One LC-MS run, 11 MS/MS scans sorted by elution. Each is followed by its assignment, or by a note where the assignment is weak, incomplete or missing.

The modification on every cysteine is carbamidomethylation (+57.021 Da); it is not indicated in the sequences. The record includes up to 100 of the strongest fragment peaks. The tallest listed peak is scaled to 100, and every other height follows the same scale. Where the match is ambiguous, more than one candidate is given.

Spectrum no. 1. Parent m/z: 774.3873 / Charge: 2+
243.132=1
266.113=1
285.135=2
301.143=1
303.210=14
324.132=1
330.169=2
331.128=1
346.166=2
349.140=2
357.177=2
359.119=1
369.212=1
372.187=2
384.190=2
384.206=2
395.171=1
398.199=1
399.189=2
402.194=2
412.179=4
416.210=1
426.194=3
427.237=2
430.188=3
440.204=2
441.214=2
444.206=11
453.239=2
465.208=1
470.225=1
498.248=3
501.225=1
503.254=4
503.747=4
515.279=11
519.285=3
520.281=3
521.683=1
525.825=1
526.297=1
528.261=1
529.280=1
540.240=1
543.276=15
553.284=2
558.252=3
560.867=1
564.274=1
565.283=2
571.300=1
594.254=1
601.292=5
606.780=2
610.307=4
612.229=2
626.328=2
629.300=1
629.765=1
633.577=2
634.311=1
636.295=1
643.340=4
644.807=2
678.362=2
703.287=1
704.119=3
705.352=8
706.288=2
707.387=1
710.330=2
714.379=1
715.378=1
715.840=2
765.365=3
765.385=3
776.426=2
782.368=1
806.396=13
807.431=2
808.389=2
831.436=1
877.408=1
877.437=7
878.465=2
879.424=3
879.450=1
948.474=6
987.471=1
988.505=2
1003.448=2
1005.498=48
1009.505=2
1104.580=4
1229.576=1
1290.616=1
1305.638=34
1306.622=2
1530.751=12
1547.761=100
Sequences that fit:
1. IQ[Deamidated]SNVGAATADTDKR - good, 95%
Error: +0.9 ppm
Peak identities: b2 = 243.13 | y2 = 303.21 | b3 = 330.17 | a4 = 416.21 | b4-H2O = 426.19 | b4 = 444.21 | y10++ = 503.25 | a5 = 515.28 | y4 = 519.29 | b5 = 543.28 | y12-NH3++ = 601.29 | y5 = 634.31 | y13-NH3++ = 644.81 | y6 = 705.35 | precursor-H2O++ = 765.39 | y7 = 806.40 | y8 = 877.44 | y9 = 948.47 | y10-H2O = 987.47 | y10 = 1005.50 | y11 = 1104.58 | y13 = 1305.64 | precursor = 1547.76

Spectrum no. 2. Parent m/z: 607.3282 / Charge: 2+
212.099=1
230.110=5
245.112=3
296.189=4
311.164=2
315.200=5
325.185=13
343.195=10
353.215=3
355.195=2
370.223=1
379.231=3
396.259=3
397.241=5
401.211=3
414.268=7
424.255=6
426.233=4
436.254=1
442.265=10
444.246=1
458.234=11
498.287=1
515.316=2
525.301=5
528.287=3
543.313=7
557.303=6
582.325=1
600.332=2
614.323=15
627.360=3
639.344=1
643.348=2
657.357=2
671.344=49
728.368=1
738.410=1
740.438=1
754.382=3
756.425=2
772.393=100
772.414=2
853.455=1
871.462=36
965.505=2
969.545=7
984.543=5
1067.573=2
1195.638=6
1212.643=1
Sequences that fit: unidentified

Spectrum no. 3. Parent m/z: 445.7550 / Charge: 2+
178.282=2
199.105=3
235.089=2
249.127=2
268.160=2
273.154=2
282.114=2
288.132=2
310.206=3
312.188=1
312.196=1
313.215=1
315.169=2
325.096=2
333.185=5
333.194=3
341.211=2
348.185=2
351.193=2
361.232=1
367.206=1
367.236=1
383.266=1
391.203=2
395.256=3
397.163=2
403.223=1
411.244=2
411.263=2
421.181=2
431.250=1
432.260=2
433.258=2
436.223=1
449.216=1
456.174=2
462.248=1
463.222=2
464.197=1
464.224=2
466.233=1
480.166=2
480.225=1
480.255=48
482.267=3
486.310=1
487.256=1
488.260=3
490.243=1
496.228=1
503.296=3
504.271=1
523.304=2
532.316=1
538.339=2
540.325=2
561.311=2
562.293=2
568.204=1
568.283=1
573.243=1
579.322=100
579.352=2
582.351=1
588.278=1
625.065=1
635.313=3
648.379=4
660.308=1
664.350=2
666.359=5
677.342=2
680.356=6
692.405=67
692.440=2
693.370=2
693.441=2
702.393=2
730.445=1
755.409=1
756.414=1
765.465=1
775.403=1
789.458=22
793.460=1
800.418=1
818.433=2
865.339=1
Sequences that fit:
1. TPIVFTGR - firm, 99%
Error: -7.5 ppm
Peak identities: b2 = 199.11 | y3 = 333.19 | a4 = 383.27 | b4 = 411.26 | y4-H2O = 462.25 | y4-NH3 = 463.22 | y4 = 480.26 | y5-H2O = 561.31 | y5-NH3 = 562.29 | y5 = 579.32 | y6 = 692.41 | y7 = 789.46

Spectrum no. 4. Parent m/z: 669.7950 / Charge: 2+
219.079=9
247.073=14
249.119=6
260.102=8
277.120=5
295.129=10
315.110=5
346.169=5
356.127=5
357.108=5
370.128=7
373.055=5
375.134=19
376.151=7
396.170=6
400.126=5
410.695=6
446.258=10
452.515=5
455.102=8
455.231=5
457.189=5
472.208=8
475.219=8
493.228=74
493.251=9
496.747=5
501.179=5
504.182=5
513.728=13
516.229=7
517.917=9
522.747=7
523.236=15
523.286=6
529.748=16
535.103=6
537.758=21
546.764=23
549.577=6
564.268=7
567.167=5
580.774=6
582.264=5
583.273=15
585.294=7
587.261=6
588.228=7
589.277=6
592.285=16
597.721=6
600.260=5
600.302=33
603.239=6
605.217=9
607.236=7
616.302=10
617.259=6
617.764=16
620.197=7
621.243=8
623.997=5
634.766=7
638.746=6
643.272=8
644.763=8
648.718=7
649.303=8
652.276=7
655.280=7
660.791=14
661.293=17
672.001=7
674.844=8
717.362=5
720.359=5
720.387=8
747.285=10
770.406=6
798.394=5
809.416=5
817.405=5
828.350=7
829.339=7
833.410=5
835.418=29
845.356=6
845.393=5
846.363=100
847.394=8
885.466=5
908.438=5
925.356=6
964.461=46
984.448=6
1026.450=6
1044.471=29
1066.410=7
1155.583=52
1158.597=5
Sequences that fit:
1. DMQEDKVPTFE - firm, 99%
Error: -4.1 ppm
Peak identities: a2 = 219.08 | b2 = 247.07 | y2-H2O = 277.12 | y2 = 295.13 | b3 = 375.13 | y3 = 396.17 | b8++ = 472.21 | y4-H2O = 475.22 | y4 = 493.23 | b4 = 504.18 | b9-H2O++ = 513.73 | b9++ = 522.75 | y9-H2O++ = 537.76 | y9++ = 546.76 | b10-H2O++ = 587.26 | precursor-H2O++ = 660.79 | precursor-NH3++ = 661.29 | y6 = 720.39 | b6 = 747.29 | y7-H2O = 817.41 | b7-H2O = 828.35 | b7-NH3 = 829.34 | y7 = 835.42 | b7 = 846.36 | y8 = 964.46 | b9-H2O = 1026.45 | b9 = 1044.47

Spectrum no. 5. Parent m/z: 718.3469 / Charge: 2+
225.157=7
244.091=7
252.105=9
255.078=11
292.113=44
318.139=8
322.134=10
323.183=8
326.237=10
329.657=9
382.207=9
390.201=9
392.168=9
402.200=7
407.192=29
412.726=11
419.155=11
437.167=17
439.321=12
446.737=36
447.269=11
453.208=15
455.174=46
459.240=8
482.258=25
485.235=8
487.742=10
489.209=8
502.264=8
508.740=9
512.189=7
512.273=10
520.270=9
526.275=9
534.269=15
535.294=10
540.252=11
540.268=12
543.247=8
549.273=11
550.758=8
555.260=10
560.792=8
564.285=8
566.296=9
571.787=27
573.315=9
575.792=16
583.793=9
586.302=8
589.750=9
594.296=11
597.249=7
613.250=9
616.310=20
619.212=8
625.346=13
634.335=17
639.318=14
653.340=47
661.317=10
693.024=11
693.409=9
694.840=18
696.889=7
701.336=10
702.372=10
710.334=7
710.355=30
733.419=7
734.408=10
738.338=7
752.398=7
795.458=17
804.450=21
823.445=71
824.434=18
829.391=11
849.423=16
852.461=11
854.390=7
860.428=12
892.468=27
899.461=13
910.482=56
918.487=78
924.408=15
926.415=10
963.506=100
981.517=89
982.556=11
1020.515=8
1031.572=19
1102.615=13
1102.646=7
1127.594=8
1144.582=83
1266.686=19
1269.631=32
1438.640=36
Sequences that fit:
1. ALMHSLGLSAYSGE - firm, 99%
Error: -1.4 ppm
Peak identities: y3 = 292.11 | y4-H2O = 437.17 | b9-H2O++ = 446.74 | y4 = 455.17 | b10-H2O++ = 482.26 | b5 = 540.25 | y6 = 613.25 | b12++ = 616.31 | a6 = 625.35 | b6 = 653.34 | b7 = 710.36 | b8 = 823.45 | b9-H2O = 892.47 | b9 = 910.48 | b10-H2O = 963.51 | b10 = 981.52 | b11 = 1144.58

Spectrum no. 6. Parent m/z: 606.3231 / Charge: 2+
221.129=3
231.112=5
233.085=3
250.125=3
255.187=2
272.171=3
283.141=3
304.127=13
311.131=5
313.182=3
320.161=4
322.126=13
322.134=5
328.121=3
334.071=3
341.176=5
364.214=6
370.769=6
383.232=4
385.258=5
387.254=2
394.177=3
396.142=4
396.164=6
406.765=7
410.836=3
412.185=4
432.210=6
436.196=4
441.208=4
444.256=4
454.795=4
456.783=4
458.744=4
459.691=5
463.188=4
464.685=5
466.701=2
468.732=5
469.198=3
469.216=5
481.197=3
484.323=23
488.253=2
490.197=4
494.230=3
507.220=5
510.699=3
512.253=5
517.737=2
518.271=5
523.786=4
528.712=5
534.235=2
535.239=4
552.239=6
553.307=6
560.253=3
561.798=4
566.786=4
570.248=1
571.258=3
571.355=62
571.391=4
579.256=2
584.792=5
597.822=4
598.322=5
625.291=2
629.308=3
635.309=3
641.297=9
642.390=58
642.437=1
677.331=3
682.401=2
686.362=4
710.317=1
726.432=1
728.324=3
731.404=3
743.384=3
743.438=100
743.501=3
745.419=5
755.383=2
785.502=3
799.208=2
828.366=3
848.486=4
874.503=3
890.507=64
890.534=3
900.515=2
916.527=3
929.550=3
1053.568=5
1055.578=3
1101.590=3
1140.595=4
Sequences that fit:
1. ASYFTASVLPR - firm, 99%
Error: -2.5 ppm
Peak identities: y2 = 272.17 | b3-H2O = 304.13 | y6-NH3++ = 313.18 | int. FTA = 320.16 | b3 = 322.13 | y3 = 385.26 | int. YFT-H2O = 394.18 | int. YFT = 412.19 | y4 = 484.32 | b5-H2O = 552.24 | y10-H2O++ = 561.80 | b5 = 570.25 | y5 = 571.36 | b6 = 641.30 | y6 = 642.39 | b7-H2O = 710.32 | b7 = 728.32 | y7 = 743.44 | y8 = 890.51 | y9 = 1053.57 | y10 = 1140.60

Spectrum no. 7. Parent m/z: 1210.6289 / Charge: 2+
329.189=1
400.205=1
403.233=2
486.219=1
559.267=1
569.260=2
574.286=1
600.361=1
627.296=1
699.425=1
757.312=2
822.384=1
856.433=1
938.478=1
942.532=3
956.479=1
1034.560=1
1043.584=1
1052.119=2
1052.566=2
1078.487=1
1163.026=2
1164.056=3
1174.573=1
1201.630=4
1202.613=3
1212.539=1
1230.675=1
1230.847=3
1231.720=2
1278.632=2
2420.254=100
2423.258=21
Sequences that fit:
1. TSEPATTSTTTLSVTGSVVTVAGPR - good, 90%
Error: -0.4 ppm
Peak identities: y3 = 329.19 | b5 = 486.22 | b6-H2O = 569.26 | y10 = 942.53 | y11 = 1043.58 | b11 = 1078.49 | precursor-H2O++ = 1201.63 | precursor = 2420.25

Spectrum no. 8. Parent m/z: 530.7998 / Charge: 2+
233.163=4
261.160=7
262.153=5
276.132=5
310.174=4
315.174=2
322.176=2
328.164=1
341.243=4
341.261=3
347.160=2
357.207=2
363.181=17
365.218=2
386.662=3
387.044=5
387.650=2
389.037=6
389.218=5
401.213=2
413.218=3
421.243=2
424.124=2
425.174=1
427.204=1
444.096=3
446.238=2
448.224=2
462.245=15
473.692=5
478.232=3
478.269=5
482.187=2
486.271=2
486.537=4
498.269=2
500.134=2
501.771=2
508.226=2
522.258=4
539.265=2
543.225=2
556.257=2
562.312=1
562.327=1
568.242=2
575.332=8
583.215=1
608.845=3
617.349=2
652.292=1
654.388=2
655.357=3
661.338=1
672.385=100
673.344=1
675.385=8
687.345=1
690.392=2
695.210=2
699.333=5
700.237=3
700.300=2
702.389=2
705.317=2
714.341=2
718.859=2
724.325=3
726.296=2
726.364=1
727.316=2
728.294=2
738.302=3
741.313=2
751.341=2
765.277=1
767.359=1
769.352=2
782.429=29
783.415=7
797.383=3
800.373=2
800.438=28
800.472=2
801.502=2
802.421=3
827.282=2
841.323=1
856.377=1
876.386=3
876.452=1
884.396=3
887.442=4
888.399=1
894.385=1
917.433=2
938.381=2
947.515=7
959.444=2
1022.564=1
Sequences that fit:
1. IFQPLVGMR - firm, 99%
Error: -4.6 ppm
Peak identities: a2 = 233.16 | b2 = 261.16 | int. FQ = 276.13 | y3 = 363.18 | b3 = 389.22 | y4 = 462.25 | b4 = 486.27 | y5 = 575.33 | y6-NH3 = 655.36 | y6 = 672.39 | y7-NH3 = 783.42 | y7 = 800.44 | y8 = 947.52

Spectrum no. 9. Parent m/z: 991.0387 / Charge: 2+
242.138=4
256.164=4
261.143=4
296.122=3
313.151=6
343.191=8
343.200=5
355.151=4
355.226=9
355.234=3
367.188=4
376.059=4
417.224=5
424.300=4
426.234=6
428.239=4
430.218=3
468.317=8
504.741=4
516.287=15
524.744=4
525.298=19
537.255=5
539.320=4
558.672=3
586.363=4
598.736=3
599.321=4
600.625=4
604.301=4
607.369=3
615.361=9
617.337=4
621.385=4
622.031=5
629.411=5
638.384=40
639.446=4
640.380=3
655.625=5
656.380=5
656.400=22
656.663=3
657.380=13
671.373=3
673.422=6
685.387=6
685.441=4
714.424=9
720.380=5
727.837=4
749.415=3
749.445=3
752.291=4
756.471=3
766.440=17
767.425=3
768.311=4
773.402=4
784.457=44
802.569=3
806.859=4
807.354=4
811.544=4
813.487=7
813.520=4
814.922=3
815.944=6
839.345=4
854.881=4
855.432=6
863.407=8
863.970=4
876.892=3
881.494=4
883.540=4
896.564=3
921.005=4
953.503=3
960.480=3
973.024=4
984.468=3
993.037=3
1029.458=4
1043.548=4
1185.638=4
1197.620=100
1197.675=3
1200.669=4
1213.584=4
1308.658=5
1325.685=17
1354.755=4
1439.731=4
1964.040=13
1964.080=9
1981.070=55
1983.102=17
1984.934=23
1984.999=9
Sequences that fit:
1. AALVSTLQPGDDVVVVNAGR - firm, 99%
Error: -0.6 ppm
Peak identities: b3 = 256.16 | int. TLQ = 343.20 | b4 = 355.23 | y4 = 417.22 | y5 = 516.29 | b6-H2O = 525.30 | y12++ = 599.32 | y6 = 615.36 | b7-H2O = 638.38 | b7 = 656.40 | y7 = 714.42 | b8-H2O = 766.44 | b8-NH3 = 767.43 | b8 = 784.46 | y8 = 813.49 | b9 = 881.49 | y10 = 1043.55 | y12 = 1197.62 | y13-NH3 = 1308.66 | y13 = 1325.69 | precursor = 1981.07

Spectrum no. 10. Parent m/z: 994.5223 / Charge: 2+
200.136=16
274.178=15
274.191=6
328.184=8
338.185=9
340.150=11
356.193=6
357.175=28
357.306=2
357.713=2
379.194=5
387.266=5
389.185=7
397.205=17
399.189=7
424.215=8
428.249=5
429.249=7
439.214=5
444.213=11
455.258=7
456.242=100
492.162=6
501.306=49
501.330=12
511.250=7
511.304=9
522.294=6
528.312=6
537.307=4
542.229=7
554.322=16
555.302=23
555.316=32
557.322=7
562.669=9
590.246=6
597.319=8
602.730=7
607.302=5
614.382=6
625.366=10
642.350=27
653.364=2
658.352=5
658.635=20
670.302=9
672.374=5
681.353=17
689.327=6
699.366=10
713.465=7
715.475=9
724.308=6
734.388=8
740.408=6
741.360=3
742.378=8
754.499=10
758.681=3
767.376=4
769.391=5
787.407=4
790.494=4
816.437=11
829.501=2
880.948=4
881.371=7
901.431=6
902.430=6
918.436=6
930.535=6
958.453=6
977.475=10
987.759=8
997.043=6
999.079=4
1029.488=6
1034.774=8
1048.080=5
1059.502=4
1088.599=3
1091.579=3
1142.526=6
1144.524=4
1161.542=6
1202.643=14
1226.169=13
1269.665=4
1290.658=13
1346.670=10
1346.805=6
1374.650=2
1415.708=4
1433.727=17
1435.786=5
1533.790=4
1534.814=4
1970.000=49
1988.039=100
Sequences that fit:
1. N[Deamidated]IQVVSGSDGTTDVLNIVR - fair, 80%
2. NIQ[Deamidated]VVSGSDGTTDVLNIVR - speculative, 15%
Positional isomers that this scan does not fully resolve.
Peak identities (first sequence): y2 = 274.19 | b3-NH3 = 340.15 | b3 = 357.18 | y3 = 387.27 | a4 = 428.25 | b4-NH3 = 439.21 | b4 = 456.24 | y4 = 501.31 | b5-H2O = 537.31 | b5 = 555.32 | b6 = 642.35 | b7-H2O = 681.35 | b7 = 699.37 | y6 = 713.47 | y16++ = 816.44 | b9 = 901.43 | b9 M+1 = 902.43 | b10 = 958.45 | b11 = 1059.50 | b12-H2O = 1142.53 | y11 = 1202.64 | y13 = 1346.67 | b14 = 1374.65 | y14-H2O = 1415.71 | y14 = 1433.73 | precursor = 1988.04

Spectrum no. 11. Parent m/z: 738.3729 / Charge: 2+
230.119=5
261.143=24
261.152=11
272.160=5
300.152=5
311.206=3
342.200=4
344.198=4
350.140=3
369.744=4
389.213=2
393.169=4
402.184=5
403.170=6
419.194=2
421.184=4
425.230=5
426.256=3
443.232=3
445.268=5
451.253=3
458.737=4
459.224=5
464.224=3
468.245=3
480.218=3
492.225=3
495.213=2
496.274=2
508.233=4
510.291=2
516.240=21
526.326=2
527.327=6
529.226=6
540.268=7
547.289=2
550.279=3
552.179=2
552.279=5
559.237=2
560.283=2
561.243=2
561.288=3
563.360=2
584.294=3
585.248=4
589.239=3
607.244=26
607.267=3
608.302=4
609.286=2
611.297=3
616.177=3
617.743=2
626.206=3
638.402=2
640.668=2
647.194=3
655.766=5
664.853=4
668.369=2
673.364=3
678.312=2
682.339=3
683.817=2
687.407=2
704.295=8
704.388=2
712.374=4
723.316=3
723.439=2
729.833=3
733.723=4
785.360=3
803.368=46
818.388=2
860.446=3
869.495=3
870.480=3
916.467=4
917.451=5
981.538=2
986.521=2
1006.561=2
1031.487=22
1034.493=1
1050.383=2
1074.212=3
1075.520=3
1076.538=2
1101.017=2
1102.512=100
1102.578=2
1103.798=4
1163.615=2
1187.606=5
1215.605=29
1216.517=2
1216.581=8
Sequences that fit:
1. GPVFCELLLADEI - tentative, 40%
Peak identities: y2 = 261.14 | int. LAD = 300.15 | int. CELL = 516.24 | y5 = 560.28 | b5 = 561.24 | y6 = 673.36 | b7-H2O = 785.36 | b7 = 803.37 | b8 = 916.47 | y9 = 1075.52 | a11 = 1187.61 | b11 = 1215.61

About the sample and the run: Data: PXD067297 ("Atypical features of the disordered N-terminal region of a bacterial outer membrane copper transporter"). Sample species: Caulobacter vibrioides NA1000. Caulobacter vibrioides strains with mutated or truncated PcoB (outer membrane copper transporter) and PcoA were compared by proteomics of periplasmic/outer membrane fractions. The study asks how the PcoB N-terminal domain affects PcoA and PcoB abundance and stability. The digestion used trypsin. Acquisition instrument: timsTOF Pro.